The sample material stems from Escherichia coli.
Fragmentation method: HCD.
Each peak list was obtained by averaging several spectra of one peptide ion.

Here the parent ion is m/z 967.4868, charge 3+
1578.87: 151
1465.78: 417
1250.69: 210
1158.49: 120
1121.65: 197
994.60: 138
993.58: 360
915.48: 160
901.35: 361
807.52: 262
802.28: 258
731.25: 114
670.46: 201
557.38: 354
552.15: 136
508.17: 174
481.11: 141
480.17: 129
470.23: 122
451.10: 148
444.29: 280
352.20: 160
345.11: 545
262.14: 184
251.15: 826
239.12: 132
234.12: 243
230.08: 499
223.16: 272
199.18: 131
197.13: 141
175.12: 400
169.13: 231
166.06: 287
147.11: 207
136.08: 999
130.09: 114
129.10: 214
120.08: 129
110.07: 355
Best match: LHTC(hex)DAVLSGYLGSAEQGEHILGIVR
Certainty: strong
Modified residues: a hexose on C4; Protein match: Pyridoxal kinase PdxY (pdxY, P77150); Position in protein: 73-98
Fragment annotation:
1578.87: 151 (y15)
1465.78: 417 (y14)
1250.69: 210 (y11)
1158.49: 120 (?)
1121.65: 197 (y10)
994.60: 138 (y9 M+1)
993.58: 360 (y9)
915.48: 160 (?)
901.35: 361 (?)
807.52: 262 (y7)
802.28: 258 (?)
731.25: 114 (?)
670.46: 201 (y6)
557.38: 354 (y5)
552.15: 136 (?)
508.17: 174 (?)
481.11: 141 (?)
480.17: 129 (?)
470.23: 122 (?)
451.10: 148 (?)
444.29: 280 (y4)
352.20: 160 (b3)
345.11: 545 (?)
262.14: 184 (?)
251.15: 826 (b2)
239.12: 132 (HT internal)
234.12: 243 (?)
230.08: 499 (?)
223.16: 272 (a2)
199.18: 131 (?)
197.13: 141 (?)
175.12: 400 (y1)
169.13: 231 (?)
166.06: 287 (?)
147.11: 207 (?)
136.08: 999 (Y immonium)
130.09: 114 (?)
129.10: 214 (?)
120.08: 129 (?)
110.07: 355 (H immonium)